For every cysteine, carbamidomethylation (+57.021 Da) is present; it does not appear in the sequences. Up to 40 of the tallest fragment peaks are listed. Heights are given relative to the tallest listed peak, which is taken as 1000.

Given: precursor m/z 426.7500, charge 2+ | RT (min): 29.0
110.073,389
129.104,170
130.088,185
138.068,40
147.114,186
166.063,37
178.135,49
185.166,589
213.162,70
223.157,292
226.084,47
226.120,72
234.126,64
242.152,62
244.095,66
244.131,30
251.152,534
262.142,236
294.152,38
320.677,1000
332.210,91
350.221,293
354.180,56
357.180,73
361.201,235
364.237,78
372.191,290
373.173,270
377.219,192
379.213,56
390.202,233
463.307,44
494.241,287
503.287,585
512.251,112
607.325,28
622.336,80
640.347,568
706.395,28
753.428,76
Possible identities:
1. VLHIQDK | highly likely, 90%
Modifications: none | Monoisotopic mass: 851.4865 Da | Precursor mass error: -1.2 ppm | Cleavages seen: 6 of 6 | From protein: tRNA wybutosine-synthesizing protein 5 (TYW5, A2RUC4) | Location: 302-308 | Taxon: Homo sapiens | Observed mass: 851.485 Da
Identified fragments:
110.073,389 immonium H
129.104,170 y1-H2O
130.088,185 y1-NH3
138.068,40 ?
147.114,186 y1
166.063,37 ?
178.135,49 ?
185.166,589 a2
213.162,70 b2
223.157,292 internal LH-CO
226.084,47 ?
226.120,72 ?
234.126,64 ?
242.152,62 internal IQ
244.095,66 internal QD
244.131,30 y2-H2O
251.152,534 internal LH
262.142,236 y2
294.152,38 ?
320.677,1000 y5 2+
332.210,91 b3-H2O
350.221,293 b3
354.180,56 ?
357.180,73 internal IQD
361.201,235 ?
364.237,78 internal LHI
372.191,290 y3-H2O
373.173,270 y3-NH3
377.219,192 y6 2+
379.213,56 internal HIQ
390.202,233 y3
463.307,44 b4
494.241,287 internal HIQD
503.287,585 y4
512.251,112 ?
607.325,28 ?
622.336,80 y5-H2O
640.347,568 y5
706.395,28 b6
753.428,76 y6

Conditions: The sample originates from Homo sapiens. Acquired with HCD fragmentation.